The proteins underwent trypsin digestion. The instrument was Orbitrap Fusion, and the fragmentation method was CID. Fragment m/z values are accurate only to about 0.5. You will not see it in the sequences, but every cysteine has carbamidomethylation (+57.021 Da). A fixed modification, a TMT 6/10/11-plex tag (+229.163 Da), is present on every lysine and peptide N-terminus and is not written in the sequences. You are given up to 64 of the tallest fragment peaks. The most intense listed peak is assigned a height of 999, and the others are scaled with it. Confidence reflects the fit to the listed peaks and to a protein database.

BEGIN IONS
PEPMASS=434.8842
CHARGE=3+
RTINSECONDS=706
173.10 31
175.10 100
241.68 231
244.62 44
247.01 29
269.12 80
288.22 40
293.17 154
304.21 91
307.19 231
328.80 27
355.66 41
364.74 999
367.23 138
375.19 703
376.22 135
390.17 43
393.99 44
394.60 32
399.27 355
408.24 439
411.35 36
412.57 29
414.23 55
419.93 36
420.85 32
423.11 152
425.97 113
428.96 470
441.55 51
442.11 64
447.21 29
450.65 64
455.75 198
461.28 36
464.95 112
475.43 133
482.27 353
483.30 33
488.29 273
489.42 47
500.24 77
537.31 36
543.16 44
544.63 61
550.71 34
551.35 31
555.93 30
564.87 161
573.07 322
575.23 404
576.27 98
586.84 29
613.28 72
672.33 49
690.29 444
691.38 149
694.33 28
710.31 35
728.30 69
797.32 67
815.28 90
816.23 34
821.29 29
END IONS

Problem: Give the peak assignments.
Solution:
mz,ion
175.10,y_1 +R
304.21,y_2 +E
375.19,y_3 +A
488.29,y_4 +L
244.62,y_4(2+)
575.23,y_5 +S
288.22,y_5(2+)
690.29,y_6 +D
821.29,y_7 +M
411.35,y_7(2+)
367.23,b_1 +H
482.27,b_2 +D
241.68,b_2(2+)
613.28,b_3 +M
307.19,b_3(2+)
728.30,b_4 +D
364.74,b_4(2+)
815.28,b_5 +S
408.24,b_5(2+)
464.95,b_6(2+) +L
500.24,b_7(2+) +A
564.87,b_8(2+) +E
672.33,y_6-H2O
710.31,b_4-H2O
797.32,b_5-H2O
399.27,b_5-H2O(2+)
455.75,b_6-H2O(2+)
428.96,precursor-H2O(3+)
376.22,y_3 M+1
483.30,b_2 M+1
489.42,y_4 M+1
576.27,y_5 M+1
691.38,y_6 M+1
816.23,b_5 M+1

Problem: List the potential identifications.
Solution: HDMDSLAER
Confidence in the match: firm
Next best: n/a

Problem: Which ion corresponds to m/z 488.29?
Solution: m/z 488.29 corresponds to y_4, i.e. the last 4 residues (LAER), charge 1+.

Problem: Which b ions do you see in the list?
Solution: b1, b2, b3, b4, b5, b6, b7 and b8.

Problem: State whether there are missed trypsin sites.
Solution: No.